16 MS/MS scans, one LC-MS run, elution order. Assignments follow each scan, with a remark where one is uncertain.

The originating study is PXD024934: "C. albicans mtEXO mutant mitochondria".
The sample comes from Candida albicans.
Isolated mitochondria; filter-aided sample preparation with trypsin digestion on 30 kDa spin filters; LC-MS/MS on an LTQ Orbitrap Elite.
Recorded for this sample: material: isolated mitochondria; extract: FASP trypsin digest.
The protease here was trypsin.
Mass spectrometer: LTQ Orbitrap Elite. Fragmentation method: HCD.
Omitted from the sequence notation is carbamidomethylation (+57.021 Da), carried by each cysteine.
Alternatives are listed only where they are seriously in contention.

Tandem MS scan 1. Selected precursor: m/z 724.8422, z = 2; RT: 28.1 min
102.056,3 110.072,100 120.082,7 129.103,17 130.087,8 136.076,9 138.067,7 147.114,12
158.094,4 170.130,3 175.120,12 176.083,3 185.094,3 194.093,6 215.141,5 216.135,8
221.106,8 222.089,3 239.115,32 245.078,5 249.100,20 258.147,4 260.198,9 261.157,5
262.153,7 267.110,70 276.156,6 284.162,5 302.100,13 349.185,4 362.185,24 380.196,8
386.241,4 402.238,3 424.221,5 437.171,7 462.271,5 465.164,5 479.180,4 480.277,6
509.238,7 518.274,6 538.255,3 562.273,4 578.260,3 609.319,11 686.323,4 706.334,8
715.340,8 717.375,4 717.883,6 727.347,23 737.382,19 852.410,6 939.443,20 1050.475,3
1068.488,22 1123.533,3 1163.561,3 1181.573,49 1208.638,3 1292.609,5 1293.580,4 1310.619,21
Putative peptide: HELESDSSTLSSR via the M+1 peak
Estimated probability: 0.99
Lower-ranked matches: nothing close
Peak assignments: 110.072 = imm. H; 267.110 = b2; 1181.573 = y11; 239.115 = a2; 362.185 = b3-H2O; 1068.488 = y10; 1310.619 = y12; 939.443 = y9; 249.100 = b2-H2O; 737.382 = y7; 175.120 = y1; 380.196 = b3; 715.340 = prec-H2O++; 262.153 = y2; 509.238 = b4; 852.410 = y8; 1292.609 = y12-H2O; 462.271 = y4; 215.141 = internal TL; 349.185 = y3; 158.094 = y1-NH3; 1293.580 = y12-NH3; 1163.561 = y11-H2O; 578.260 = b5-H2O; 1050.475 = y10-H2O; 102.056 = imm. E

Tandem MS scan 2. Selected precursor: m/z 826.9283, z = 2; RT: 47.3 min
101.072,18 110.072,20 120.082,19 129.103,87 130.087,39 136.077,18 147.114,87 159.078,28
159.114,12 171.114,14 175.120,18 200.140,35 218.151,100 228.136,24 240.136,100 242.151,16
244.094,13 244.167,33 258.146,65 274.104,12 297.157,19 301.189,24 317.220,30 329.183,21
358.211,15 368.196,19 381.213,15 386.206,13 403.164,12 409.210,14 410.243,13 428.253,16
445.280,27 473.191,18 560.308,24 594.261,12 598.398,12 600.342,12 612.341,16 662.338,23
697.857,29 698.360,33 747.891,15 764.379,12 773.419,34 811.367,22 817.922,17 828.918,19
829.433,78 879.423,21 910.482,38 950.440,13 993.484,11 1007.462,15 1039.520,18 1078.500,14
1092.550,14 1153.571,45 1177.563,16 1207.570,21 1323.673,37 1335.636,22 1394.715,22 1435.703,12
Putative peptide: ASVAGLNEHNVDQVAK via the M+1 peak
Estimated probability: 0.99
Lower-ranked matches: nothing close
Peak assignments: 240.136 = b3-H2O; 218.151 = y2; 129.103 = y1-H2O; 147.114 = y1; 258.146 = b3; 1153.571 = y10; 130.087 = y1-NH3; 910.482 = y8; 1323.673 = y12; 200.140 = y2-H2O; 773.419 = y7; 698.360 = y13++ isotope; 317.220 = y3; 697.857 = y13++; 159.078 = b2; 445.280 = y4; 301.189 = a4; 228.136 = internal LN; 560.308 = y5; 662.338 = y12++; 1394.715 = y13; 1335.636 = b13; 1207.570 = b12; 329.183 = b4; 110.072 = imm. H; 368.196 = b5-H2O; 1039.520 = y9; 101.072 = imm. Q; 817.922 = prec-NH3++; 428.253 = y4-NH3; 242.151 = internal AGL; 358.211 = a5; 171.114 = internal VA; 1092.550 = b11; 244.094 = internal NE; 386.206 = b5; 993.484 = b10

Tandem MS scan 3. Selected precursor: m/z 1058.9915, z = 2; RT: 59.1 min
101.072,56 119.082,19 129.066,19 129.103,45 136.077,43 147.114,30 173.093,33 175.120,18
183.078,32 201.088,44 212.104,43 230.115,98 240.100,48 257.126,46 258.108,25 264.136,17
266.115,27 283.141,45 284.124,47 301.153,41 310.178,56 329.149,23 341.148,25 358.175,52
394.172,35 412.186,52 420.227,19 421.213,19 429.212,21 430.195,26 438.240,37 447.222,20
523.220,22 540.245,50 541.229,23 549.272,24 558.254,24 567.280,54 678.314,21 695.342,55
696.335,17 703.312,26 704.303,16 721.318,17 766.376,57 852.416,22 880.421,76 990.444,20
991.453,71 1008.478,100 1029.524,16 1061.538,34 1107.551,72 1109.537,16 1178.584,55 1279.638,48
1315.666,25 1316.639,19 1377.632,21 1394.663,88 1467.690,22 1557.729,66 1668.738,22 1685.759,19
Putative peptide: EATQQYDTAVQNAQEQYK via the M+2 peak
Estimated probability: 0.99
Lower-ranked matches: nothing close
Peak assignments: 1008.478 = y8; 230.115 = internal TQ; 1394.663 = y12; 880.421 = y7; 1107.551 = y9; 991.453 = y8-NH3; 1557.729 = y13; 766.376 = y6; 310.178 = y2; 101.072 = imm. Q; 1178.584 = y10; 695.342 = y5; 567.280 = y4; 412.186 = b4-H2O; 358.175 = internal TQQ; 540.245 = b5-H2O; 1279.638 = y11; 240.100 = internal QE-H2O; 284.124 = b3-H2O; 257.126 = internal QQ; 283.141 = internal ATQ-H2O; 129.103 = y1-H2O; 201.088 = b2; 212.104 = internal TQ-H2O; 136.077 = imm. Y; 301.153 = internal ATQ; 438.240 = y3; 173.093 = a2; 183.078 = b2-H2O; 147.114 = y1; 430.195 = b4; 703.312 = b6-H2O; 258.108 = internal QE; 558.254 = b5; 549.272 = y4-H2O; 541.229 = b5-NH3; 329.149 = internal AQE; 429.212 = internal ATQQ; 678.314 = y5-NH3; 1377.632 = y12-NH3; 420.227 = y3-H2O; 421.213 = y3-NH3; 721.318 = b6

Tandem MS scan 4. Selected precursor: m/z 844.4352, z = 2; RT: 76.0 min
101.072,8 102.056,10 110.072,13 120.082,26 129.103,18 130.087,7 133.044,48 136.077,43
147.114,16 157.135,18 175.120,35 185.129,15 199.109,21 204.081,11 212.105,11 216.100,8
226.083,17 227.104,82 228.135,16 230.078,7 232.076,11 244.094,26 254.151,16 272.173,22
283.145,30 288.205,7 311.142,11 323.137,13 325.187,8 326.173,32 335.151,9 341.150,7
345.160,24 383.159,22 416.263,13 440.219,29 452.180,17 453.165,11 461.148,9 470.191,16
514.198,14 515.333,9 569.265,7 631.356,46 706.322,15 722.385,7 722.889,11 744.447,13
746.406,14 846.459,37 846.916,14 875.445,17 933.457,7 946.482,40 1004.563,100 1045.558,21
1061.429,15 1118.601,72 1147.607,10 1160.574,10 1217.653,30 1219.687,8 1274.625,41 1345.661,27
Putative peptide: ENPEVNPYIGASQLR via the M+1 peak
Estimated probability: 0.99
Lower-ranked matches: nothing close
Peak assignments: 1004.563 = y9; 1118.601 = y10; 631.356 = y6; 136.077 = imm. Y; 175.120 = y1; 326.173 = internal PEV; 440.219 = internal NPEV; 244.094 = b2; 452.180 = b4-H2O; 226.083 = b2-H2O; 470.191 = b4; 744.447 = y7; 416.263 = y3; 323.137 = b3-H2O; 453.165 = b4-NH3; 722.889 = y13++ isotope; 102.056 = a1; 101.072 = imm. Q; 216.100 = a2; 341.150 = b3; 569.265 = b5; 288.205 = y2; 722.385 = y13++

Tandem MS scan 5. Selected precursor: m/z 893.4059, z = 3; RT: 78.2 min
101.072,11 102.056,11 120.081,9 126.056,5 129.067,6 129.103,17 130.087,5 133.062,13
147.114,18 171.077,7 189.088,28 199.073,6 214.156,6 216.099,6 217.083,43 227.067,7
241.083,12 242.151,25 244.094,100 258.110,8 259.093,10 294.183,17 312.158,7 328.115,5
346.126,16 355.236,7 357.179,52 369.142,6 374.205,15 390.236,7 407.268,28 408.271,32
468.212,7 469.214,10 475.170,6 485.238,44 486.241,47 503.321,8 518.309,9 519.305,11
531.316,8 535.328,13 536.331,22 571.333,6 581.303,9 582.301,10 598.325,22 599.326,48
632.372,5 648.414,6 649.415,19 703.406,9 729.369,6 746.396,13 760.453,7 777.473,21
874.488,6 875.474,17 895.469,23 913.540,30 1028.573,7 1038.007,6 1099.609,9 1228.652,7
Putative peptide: SEEEQSSGAESEAQEADPLAELKDK via the M+1 peak
Estimated probability: 0.90
Lower-ranked matches: SEEEQ[Deamidated]SSGAESEAQEADPLAELKDK [0.10]
The extra dalton could be deamidation or an isotope peak.
Peak assignments for the first candidate: 217.083 = b2; 913.540 = y8; 189.088 = a2; 147.114 = y1; 129.103 = y1-H2O; 346.126 = b3; 101.072 = imm. Q; 102.056 = imm. E; 703.406 = y6; 1099.609 = y10; 258.110 = internal GAE; 503.321 = y4; 390.236 = y3; 1228.652 = y11; 1028.573 = y9; 216.099 = internal SGA; 475.170 = b4; 199.073 = b2-H2O; 1038.007 = y20++; 328.115 = b3-H2O; 130.087 = y1-NH3; 632.372 = y5

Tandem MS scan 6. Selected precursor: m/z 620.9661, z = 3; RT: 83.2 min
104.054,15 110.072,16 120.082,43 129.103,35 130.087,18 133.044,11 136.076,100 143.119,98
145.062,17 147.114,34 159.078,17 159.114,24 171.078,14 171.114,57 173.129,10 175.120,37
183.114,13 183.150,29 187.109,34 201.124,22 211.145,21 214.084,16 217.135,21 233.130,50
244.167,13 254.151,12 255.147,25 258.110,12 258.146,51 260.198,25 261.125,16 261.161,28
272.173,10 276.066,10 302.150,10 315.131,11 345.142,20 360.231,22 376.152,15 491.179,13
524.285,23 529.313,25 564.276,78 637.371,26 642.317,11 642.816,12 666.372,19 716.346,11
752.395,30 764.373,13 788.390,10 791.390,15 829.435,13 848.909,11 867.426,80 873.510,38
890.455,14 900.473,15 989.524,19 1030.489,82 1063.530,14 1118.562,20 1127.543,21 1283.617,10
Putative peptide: SGSTPFGYYAYHGPSIR via the M+1 peak
Estimated probability: 0.99
Lower-ranked matches: nothing close
Peak assignments: 136.076 = imm. Y; 120.082 = imm. F; 175.120 = y1; 529.313 = y5; 666.372 = y6; 145.062 = b2; 110.072 = imm. H; 214.084 = b3-H2O; 900.473 = y8; 1063.530 = y9; 829.435 = y7; 764.373 = y13++; 642.816 = y11++ isotope; 642.317 = y11++; 315.131 = b4-H2O; 302.150 = internal PFG; 1283.617 = y11

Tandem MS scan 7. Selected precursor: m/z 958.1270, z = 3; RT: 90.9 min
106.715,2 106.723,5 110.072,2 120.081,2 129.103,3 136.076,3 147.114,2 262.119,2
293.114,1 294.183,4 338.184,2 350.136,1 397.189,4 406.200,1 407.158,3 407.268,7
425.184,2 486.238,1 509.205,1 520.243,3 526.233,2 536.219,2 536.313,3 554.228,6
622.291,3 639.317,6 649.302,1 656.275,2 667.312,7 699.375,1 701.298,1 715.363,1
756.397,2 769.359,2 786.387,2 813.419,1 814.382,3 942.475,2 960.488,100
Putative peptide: QMLHGFWASKPTYTESQYPDLQDK via the M+2 peak
Estimated probability: 0.60
Lower-ranked matches: nothing close
Peak assignments: 136.076 = imm. Y; 129.103 = y1-H2O; 147.114 = y1; 120.081 = imm. F; 110.072 = imm. H; 486.238 = b8++; 715.363 = y6

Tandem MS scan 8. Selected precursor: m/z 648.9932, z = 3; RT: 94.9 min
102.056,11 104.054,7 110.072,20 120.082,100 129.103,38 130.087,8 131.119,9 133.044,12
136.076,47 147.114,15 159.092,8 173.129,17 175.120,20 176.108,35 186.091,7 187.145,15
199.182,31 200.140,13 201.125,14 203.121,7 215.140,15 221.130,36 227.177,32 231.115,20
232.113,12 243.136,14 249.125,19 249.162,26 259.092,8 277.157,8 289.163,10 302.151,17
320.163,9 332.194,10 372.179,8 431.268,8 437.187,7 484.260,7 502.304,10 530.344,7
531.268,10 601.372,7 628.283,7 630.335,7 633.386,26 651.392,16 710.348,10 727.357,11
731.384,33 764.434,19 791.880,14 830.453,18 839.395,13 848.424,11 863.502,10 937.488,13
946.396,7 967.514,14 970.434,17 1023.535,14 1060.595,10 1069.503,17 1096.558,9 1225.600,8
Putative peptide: FTLEEVEEHVTVNQNR via the M+1 peak
Estimated probability: 0.99
Lower-ranked matches: nothing close
Peak assignments: 120.082 = imm. F; 221.130 = a2; 731.384 = y6; 110.072 = imm. H; 231.115 = b2-H2O; 175.120 = y1; 249.125 = b2; 830.453 = y7; 967.514 = y8; 791.880 = y13++; 848.424 = y14++; 102.056 = imm. E; 727.357 = y12++; 531.268 = y4; 289.163 = y2; 1096.558 = y9; 1225.600 = y10; 372.179 = internal LEE; 630.335 = y5; 484.260 = y8++

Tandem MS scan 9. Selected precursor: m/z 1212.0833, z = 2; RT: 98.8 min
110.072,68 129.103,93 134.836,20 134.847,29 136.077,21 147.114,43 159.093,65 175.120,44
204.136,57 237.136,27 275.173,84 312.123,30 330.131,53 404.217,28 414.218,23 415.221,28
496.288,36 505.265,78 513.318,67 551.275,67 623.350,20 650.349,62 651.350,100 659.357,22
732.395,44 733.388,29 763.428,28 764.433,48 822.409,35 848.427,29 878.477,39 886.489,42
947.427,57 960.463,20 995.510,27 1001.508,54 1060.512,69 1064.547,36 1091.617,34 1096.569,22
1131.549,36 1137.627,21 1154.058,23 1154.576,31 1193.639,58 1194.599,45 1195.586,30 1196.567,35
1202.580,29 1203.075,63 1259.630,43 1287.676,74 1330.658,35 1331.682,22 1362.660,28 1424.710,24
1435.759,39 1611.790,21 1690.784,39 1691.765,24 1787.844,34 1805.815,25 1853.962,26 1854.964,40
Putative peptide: N[Deamidated]DREFNGIIAQTTNDNITEAGK via the M+1 peak
Estimated probability: 0.55
Lower-ranked matches: NDREFN[Deamidated]GIIAQTTNDNITEAGK via the M+1 peak [0.35]
Peak assignments for the first candidate: 129.103 = y1-H2O; 275.173 = y3; 505.265 = y5; 1060.512 = b9; 1203.075 = prec-NH3++; 947.427 = b8; 204.136 = y2; 732.395 = y7; 147.114 = y1; 1690.784 = b15; 1131.549 = b10; 1202.580 = prec-H2O++; 1362.660 = y13; 415.221 = internal ITEA; 404.217 = y4

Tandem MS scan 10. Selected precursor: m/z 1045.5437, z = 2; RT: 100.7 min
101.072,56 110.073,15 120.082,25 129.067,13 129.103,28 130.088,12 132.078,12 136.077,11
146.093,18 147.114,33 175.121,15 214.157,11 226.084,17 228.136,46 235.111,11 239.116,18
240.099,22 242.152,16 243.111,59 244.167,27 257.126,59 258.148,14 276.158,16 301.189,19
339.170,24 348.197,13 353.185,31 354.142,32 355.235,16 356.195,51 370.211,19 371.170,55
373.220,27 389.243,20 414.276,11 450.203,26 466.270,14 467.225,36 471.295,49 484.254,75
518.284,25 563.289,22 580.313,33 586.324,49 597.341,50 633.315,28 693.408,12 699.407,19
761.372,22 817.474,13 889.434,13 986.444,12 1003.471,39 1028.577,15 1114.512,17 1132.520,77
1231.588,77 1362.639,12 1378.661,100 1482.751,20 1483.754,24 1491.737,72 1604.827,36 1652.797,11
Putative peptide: INQQLLFVENQQDELEK via the M+2 peak
Estimated probability: 0.99
Lower-ranked matches: nothing close
Peak assignments: 1378.661 = y11; 1231.588 = y10; 1132.520 = y9; 484.254 = b4; 1491.737 = y12; 257.126 = internal QQ; 243.111 = internal NQ; 101.072 = imm. Q; 371.170 = internal NQQ; 356.195 = b3; 597.341 = b5; 228.136 = b2; 1003.471 = y8; 467.225 = b4-NH3; 1604.827 = y13; 580.313 = b5-NH3; 147.114 = y1; 633.315 = y5; 129.103 = y1-H2O; 518.284 = y4; 120.082 = imm. F; 339.170 = b3-NH3; 761.372 = y6; 389.243 = y3; 370.211 = internal QQL; 1114.512 = y9-H2O; 242.152 = internal QL; 355.235 = internal QLL; 276.158 = y2; 258.148 = y2-H2O; 889.434 = y7; 693.408 = b6-NH3; 986.444 = y8-NH3; 130.088 = y1-NH3; 214.157 = internal QL-CO

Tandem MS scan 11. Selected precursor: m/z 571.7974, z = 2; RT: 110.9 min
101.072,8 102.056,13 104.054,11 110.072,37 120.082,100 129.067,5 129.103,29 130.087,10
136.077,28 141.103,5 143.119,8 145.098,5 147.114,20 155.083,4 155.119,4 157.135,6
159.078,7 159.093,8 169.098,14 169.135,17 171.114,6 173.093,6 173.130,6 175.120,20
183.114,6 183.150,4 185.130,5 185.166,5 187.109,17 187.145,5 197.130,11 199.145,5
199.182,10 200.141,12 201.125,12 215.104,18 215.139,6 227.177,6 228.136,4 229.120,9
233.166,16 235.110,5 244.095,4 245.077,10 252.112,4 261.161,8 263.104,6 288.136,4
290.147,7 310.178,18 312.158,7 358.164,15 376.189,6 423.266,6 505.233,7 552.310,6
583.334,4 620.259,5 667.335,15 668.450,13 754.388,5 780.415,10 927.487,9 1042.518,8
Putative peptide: VDFIDEIYK via the M+1 peak
Estimated probability: 0.99
Lower-ranked matches: nothing close
Peak assignments: 120.082 = imm. F; 129.103 = y1-H2O; 136.077 = imm. Y; 147.114 = y1; 310.178 = y2; 215.104 = b2; 187.109 = a2; 358.164 = internal IDE; 667.335 = y5; 102.056 = imm. E; 780.415 = y6; 130.087 = y1-NH3; 927.487 = y7; 1042.518 = y8; 505.233 = internal FIDE; 376.189 = internal DFI; 423.266 = y3; 552.310 = y4

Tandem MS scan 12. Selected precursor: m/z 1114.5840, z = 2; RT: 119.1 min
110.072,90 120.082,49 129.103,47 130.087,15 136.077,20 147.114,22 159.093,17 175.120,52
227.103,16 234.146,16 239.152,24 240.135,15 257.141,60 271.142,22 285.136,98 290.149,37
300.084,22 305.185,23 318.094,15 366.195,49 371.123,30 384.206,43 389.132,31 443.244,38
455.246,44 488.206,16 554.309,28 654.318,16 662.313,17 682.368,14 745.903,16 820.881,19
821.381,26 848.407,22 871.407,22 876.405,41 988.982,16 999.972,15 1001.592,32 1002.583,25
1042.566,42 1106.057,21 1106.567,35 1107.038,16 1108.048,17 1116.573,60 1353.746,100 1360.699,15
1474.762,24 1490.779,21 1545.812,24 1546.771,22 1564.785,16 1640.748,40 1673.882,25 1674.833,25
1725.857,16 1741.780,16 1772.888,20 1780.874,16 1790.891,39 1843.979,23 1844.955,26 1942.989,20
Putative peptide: HFVAVQANETEPFINEIIR via the M+1 peak
Estimated probability: 0.98
Lower-ranked matches: nothing close
Peak assignments: 285.136 = b2; 110.072 = imm. H; 257.141 = a2; 175.120 = y1; 120.082 = imm. F; 366.195 = b3-H2O; 455.246 = b4; 384.206 = b3; 1001.592 = y8; 554.309 = b5; 1673.882 = y14; 1474.762 = y12; 1545.812 = y13; 1843.979 = y16; 1772.888 = y15; 1942.989 = y17; 662.313 = b12++; 1360.699 = y11; 682.368 = b6

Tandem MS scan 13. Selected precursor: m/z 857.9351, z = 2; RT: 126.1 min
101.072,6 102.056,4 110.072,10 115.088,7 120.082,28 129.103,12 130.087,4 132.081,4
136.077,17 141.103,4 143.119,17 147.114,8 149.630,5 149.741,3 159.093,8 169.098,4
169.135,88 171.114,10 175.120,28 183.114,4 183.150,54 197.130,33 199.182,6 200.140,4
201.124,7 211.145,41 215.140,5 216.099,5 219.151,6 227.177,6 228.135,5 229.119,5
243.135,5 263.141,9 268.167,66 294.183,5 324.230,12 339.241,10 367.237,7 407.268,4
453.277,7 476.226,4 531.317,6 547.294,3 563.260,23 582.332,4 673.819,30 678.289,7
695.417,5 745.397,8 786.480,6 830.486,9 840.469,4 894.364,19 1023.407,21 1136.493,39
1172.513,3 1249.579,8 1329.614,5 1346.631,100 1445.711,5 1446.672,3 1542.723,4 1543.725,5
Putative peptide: GLPVPILESEDSWDR via the M+2 peak
Estimated probability: 0.99
Lower-ranked matches: nothing close
Peak assignments: 1346.631 = y11; 169.135 = internal PV-CO; 268.167 = b3; 183.150 = internal LP-CO; 211.145 = internal LP; 1136.493 = y9; 197.130 = internal PV; 673.819 = y11++; 175.120 = y1; 563.260 = y4; 1023.407 = y8; 894.364 = y7; 143.119 = a2; 324.230 = internal PIL; 171.114 = b2; 339.241 = a4; 159.093 = imm. W; 1249.579 = y10; 367.237 = b4; 453.277 = internal PILE; 678.289 = y5; 199.182 = internal IL-CO; 227.177 = internal IL; 1445.711 = y12; 243.135 = internal LE; 1329.614 = y11-NH3; 215.140 = internal LE-CO; 294.183 = internal PVP; 102.056 = imm. E; 476.226 = y3; 407.268 = internal LPVP

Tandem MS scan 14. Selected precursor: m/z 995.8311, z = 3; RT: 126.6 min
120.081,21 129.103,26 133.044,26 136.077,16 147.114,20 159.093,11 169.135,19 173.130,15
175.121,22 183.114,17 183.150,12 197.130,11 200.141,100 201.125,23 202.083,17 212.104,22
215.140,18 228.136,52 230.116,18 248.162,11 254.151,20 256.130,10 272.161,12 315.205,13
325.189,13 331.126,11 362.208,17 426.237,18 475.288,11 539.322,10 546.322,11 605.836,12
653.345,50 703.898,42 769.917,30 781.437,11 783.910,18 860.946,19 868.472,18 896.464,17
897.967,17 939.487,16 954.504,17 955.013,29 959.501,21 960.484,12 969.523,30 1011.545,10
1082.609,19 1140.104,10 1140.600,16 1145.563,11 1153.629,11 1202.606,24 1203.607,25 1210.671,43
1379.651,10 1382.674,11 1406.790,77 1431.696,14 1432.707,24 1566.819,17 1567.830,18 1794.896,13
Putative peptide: NINSEM[Oxidation]SGNIIDLCPVGALTSKPYAFR via the M+2 peak
Estimated probability: 0.65
Lower-ranked matches: NIN[Deamidated]SEM[Oxidation]SGNIIDLCPVGALTSKPYAFR via the M+1 peak [0.25]; NINSEM[Oxidation]SGN[Deamidated]IIDLCPVGALTSKPYAFR via the M+1 peak [0.05]
The extra dalton could be deamidation or an isotope peak.
Peak assignments for the first candidate: 200.141 = a2; 1406.790 = y13; 228.136 = b2; 653.345 = y5; 1210.671 = y11; 703.898 = y13++; 969.523 = y8; 955.013 = y17++ isotope; 133.044 = imm. C(cam); 175.121 = y1; 120.081 = imm. F; 254.151 = internal PVG; 1082.609 = y9; 169.135 = internal PV-CO; 1567.830 = y14 isotope; 868.472 = y7; 783.910 = y14++; 215.140 = internal LT; 1566.819 = y14; 897.967 = y16++; 202.083 = internal NS; 954.504 = y17++; 1140.600 = y21++ isotope; 136.077 = imm. Y; 325.189 = internal PVGA; 605.836 = y11++; 331.126 = internal NSE; 1153.629 = y10; 781.437 = y6; 197.130 = internal PV; 539.322 = internal PVGALT; 1140.104 = y21++

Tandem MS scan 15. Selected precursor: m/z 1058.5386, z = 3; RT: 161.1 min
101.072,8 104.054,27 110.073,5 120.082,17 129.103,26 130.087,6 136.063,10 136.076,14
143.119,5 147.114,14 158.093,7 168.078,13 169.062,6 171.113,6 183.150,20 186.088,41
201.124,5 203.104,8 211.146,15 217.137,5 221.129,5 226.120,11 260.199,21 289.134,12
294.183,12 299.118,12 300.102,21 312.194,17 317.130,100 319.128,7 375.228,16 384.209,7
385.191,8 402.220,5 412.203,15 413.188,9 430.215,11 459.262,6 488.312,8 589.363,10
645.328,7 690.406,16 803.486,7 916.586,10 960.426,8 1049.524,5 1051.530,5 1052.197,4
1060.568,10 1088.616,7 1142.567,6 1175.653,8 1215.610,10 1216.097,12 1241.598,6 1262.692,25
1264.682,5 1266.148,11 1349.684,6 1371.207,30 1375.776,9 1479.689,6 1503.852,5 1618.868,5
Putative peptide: QGMLPLTFADEADYDKISSGDLLTTIDLK via the M+3 peak
Estimated probability: 0.99
Lower-ranked matches: nothing close
Peak assignments: 317.130 = b3; 186.088 = b2; 1371.207 = y25++; 104.054 = imm. M; 129.103 = y1-H2O; 1262.692 = y12; 300.102 = b3-NH3; 260.199 = y2; 183.150 = internal LP-CO; 120.082 = imm. F; 312.194 = internal PLT; 375.228 = y3; 690.406 = y6; 211.146 = internal LP; 412.203 = b4-H2O; 136.076 = imm. Y; 147.114 = y1; 168.078 = b2-H2O; 299.118 = b3-H2O; 289.134 = a3; 294.183 = internal PLT-H2O; 430.215 = b4; 1266.148 = y23++; 589.363 = y5; 916.586 = y8; 1215.610 = y22++; 413.188 = b4-NH3; 1375.776 = y13; 1175.653 = y11; 488.312 = y4; 101.072 = a1; 203.104 = internal TT; 158.093 = a2; 1088.616 = y10; 645.328 = internal PLTFAD; 803.486 = y7; 169.062 = b2-NH3; 130.087 = y1-NH3; 459.262 = internal PLTF; 1503.852 = y14; 402.220 = a4; 1051.530 = prec-H2O+++; 1618.868 = y15; 201.124 = internal IS

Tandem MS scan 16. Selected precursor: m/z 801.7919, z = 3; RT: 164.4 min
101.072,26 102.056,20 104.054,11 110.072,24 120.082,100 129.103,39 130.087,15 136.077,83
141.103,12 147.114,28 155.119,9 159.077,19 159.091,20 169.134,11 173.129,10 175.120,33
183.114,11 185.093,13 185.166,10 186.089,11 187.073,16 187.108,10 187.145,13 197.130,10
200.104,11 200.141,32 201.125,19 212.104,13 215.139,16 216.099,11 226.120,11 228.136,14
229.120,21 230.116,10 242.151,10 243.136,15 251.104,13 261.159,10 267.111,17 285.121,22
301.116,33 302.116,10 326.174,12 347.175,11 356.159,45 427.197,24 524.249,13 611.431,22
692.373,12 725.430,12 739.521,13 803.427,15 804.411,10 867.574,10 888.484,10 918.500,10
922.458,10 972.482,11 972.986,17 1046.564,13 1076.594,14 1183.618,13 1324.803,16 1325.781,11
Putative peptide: QTLEFAQFISEQLQKPILIR via the M+1 peak
Estimated probability: 0.90
Lower-ranked matches: nothing close
Peak assignments: 120.082 = imm. F; 175.120 = y1; 101.072 = a1; 611.431 = y5; 102.056 = imm. E; 1324.803 = y11; 212.104 = b2-H2O; 739.521 = y6; 326.174 = b3-NH3; 347.175 = internal FAQ; 230.116 = b2; 867.574 = y7